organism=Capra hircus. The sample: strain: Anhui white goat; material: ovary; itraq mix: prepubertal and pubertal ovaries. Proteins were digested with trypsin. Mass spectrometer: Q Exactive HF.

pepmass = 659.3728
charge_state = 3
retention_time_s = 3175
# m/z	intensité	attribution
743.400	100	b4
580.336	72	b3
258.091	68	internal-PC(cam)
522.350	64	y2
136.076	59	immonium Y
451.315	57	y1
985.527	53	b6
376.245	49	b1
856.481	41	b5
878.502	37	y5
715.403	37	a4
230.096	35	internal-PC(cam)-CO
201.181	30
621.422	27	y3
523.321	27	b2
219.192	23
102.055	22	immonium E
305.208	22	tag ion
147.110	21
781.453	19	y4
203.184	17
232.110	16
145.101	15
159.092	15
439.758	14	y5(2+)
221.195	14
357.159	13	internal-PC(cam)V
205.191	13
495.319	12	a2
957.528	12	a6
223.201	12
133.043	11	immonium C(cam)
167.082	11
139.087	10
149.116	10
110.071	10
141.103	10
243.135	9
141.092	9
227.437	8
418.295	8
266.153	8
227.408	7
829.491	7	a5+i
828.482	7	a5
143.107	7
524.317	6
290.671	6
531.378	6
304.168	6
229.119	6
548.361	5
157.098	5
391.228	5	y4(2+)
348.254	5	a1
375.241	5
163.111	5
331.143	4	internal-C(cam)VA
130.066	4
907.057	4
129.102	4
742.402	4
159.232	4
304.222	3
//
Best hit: (itraq8)-AFGYIEIPC(cam)VAK(itraq8) (0.99)
Modifications: an iTRAQ 8-plex tag on the N-terminus, carbamidomethylation on C9 and an iTRAQ 8-plex tag on K12; Elemental formula: C78[13C]14H146N20[15N]2O23S; Monoisotopic mass: 1975.1062 Da; Precursor mass error: -4.9 ppm; Explained intensity: 71%; Bond coverage: 11 of 11; Residues whose order the peaks leave open: none